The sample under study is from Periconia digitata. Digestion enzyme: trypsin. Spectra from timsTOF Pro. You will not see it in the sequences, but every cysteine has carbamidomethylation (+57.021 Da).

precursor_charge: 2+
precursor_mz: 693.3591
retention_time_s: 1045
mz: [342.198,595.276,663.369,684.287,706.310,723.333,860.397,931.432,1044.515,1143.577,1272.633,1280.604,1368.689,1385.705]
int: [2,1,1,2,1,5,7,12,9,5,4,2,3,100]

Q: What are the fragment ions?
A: b3 (342.198), y5 (595.276), b6 (663.369), y6-NH3 (706.310), y6 (723.333), y7 (860.397), y8 (931.432), y9 (1044.515), y10 (1143.577), y11 (1272.633), precursor (1385.705)

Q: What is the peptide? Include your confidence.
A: IEVIAHQEFSGR
How sure: 99%
Competing matches: none

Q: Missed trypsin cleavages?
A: The peptide contains none.

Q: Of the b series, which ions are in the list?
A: b3 and b6.